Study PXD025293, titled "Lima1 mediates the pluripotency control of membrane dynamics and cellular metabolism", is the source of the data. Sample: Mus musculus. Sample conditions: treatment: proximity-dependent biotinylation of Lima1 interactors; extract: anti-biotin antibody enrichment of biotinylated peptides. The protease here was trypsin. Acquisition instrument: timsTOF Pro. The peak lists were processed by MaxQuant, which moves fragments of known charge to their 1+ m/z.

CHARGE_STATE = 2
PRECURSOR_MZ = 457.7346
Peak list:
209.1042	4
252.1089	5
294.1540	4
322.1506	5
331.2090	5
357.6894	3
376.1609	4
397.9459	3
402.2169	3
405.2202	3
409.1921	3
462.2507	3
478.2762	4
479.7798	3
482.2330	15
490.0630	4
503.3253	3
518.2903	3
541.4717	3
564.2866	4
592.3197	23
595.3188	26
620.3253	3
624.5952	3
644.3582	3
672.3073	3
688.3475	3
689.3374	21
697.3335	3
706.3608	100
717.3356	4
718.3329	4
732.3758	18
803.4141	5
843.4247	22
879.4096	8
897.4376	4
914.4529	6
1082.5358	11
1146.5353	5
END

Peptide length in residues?
A total of 8 residues.

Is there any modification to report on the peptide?
No modifications to list.

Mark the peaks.
331.2090 -> y3, 478.2762 -> y4, 592.3197 -> y5, 706.3608 -> y6, 843.4247 -> y7, 209.1042 -> b2, 689.3374 -> y6-NH3, 914.4529 -> p, 252.1089 -> int. HN, 376.1609 -> int. NNF

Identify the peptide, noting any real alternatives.
AHNNFVGR - high

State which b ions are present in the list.
b2.

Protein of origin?
Insulin-like growth factor 2 mRNA-binding protein 1 (Igf2bp1, O88477), residues 283 to 290; the same sequence is also encoded elsewhere (other genes: 1).